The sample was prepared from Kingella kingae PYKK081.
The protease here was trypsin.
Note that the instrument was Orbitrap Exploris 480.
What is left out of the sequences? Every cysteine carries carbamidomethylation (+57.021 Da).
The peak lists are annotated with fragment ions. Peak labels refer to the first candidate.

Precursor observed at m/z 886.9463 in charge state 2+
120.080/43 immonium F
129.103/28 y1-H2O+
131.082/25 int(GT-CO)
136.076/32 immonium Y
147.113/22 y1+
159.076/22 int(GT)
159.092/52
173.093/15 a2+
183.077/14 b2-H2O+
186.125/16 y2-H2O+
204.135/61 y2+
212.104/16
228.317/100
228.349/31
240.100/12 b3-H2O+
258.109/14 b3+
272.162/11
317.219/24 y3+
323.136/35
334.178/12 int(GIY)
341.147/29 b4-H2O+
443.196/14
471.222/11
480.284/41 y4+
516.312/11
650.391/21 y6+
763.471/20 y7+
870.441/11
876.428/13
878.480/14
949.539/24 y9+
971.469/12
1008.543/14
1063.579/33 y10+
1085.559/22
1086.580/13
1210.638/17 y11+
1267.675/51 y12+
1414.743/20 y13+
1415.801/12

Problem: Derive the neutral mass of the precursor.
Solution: 1771.878 Da [(m/z − 1.00728) × 2].

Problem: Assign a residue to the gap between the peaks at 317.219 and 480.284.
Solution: Delta = 163.065; match: tyrosine (Y) (residue mass 163.063).

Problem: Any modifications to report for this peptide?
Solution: No, there is none to report.

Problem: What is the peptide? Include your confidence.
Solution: EAGTFGFNADLGIYIGK
Assignment confidence: 0.99
Alternative assignments: none

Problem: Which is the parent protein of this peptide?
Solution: Outer membrane protein beta-barrel domain-containing protein (NCTC10529_01693, A0AAX2J7N4), residues 164 to 180.

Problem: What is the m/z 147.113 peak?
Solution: m/z 147.113 = y1+; the last residue (K), charge 1+.

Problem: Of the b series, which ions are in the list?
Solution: b3.